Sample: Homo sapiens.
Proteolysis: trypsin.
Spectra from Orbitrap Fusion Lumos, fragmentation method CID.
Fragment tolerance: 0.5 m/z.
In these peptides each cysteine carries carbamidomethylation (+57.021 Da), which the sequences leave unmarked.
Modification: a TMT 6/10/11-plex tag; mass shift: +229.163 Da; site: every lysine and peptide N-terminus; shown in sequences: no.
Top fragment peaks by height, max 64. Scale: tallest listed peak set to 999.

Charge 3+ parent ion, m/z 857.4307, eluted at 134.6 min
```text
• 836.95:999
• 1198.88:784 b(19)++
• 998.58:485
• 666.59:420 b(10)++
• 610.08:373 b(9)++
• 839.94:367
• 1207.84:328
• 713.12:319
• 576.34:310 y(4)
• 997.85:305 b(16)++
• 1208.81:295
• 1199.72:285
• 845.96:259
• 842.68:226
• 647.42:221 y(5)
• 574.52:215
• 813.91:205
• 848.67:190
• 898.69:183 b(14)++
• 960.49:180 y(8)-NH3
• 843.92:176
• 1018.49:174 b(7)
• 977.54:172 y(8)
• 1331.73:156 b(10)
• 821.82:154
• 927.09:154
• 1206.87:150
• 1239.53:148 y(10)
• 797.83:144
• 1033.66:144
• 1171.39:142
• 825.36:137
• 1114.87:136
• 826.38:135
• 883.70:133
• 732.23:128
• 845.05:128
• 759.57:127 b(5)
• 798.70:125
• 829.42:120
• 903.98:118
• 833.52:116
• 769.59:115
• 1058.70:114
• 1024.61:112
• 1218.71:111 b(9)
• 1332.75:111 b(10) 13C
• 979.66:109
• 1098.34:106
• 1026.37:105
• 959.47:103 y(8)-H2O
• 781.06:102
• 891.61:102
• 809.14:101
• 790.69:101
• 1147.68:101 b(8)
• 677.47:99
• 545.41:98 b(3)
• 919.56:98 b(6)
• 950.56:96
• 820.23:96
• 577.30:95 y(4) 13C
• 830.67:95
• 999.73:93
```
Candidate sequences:
1. TTLTLCVEAIDFDSQACQLR | good
Molecular formula: C106[13C]4H181N28[15N]O37S2 | Share of listed intensity explained: 35% | Bond coverage: 12 of 19 | From protein: Protein pelota homolog (PELO, Q9BRX2) | Residues: 63-82 | Taxon: Homo sapiens | Precursor neutral mass: 2569.270 Da | Order not shown by the fragments: T1-L3, T4-L5, D11-F12, D13-S14, C17-L19